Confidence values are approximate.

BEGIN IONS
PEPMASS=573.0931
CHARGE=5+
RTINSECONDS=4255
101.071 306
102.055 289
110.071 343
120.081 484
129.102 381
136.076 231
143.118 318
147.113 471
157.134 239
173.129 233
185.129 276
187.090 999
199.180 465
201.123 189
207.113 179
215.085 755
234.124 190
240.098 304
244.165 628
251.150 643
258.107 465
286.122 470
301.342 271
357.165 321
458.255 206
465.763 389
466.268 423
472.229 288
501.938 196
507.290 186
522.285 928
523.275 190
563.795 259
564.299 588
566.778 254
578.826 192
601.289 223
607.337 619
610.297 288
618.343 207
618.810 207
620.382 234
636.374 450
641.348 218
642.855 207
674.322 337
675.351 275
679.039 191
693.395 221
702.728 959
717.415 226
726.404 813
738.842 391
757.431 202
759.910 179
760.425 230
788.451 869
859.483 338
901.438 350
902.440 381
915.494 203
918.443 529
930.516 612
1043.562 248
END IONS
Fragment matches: 101.071 imm. Q, 102.055 imm. E, 110.071 imm. H, 120.081 imm. F, 129.102 y1-H2O, 136.076 imm. Y, 147.113 y1, 251.150 b2, 458.255 y8++, 507.290 y4, 522.285 y10++, 566.778 b10++, 578.826 y11++, 601.289 b11-H2O++, 607.337 y12++, 610.297 b11++, 620.382 y5, 642.855 y13++, 674.322 b12++, 738.842 b13++, 757.431 y6, 901.438 b17-NH3++, 915.494 y8, 1043.562 y10
Top candidate: LHDFGYRGVSSQETAGIGASAHLVNFK, probability 99%
Chemical formula: C127H193N37O39; Theoretical neutral mass: 2860.4256 Da; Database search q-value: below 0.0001; Source protein: Nicotinamide phosphoribosyltransferase (Nampt, Q99KQ4); Species: Mus musculus; Neutral mass: 2860.429 Da; Order not shown by the fragments: L1-H2, D3-S10, G18-A19, S20-A21, V24-F26

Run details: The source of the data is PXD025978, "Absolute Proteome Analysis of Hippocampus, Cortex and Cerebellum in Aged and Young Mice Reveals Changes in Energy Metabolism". Sample origin: Mus musculus. Conditions of this sample: strain: C57BL/10J; extract: SDS lysate, MED FASP LysC and trypsin digest. Digest: trypsin. Measured on Q Exactive HF (HCD).